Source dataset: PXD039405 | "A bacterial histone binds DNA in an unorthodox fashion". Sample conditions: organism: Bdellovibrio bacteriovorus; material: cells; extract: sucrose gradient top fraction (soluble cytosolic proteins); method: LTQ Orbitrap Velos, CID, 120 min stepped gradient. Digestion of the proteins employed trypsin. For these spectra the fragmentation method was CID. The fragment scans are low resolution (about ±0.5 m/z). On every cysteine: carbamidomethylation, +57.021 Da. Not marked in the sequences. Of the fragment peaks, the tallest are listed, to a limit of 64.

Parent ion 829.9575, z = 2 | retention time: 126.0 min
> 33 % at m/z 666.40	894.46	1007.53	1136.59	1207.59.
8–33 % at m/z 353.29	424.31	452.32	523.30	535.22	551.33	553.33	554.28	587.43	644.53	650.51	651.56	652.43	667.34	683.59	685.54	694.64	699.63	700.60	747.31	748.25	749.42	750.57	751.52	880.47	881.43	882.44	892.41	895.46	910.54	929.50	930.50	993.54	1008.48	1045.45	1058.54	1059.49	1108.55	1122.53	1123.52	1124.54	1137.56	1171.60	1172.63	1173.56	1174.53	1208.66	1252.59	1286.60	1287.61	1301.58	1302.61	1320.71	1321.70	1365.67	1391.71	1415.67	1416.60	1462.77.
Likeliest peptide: VPAALAELDLDQLYK 99%
Modifications: none
Formula: C76H123N17O24
Explained intensity: 49%
Bonds covered: 10 of 14
Precursor neutral mass: 1657.900 Da
Order taken from the database: V1-P2, Q12-K15
Ion assignments: 1207.59: y10+, 1136.59: y9+, 894.46: y7+, 1007.53: y8+, 666.40: y5+, 1320.71: y11+, 652.43: b7+, 424.31: a5+, 1208.66: y10+ iso1, 1462.77: y13+, 1137.56: y9+ iso1, 551.33: y4+, 523.30: b6+, 880.47: b9+, 1108.55: b11+, 1391.71: y12+, 1008.48: y8+ iso1, 452.32: b5+, 993.54: b10+, 667.34: y5+ iso1, 895.46: y7+ iso1, 1321.70: y11+ iso1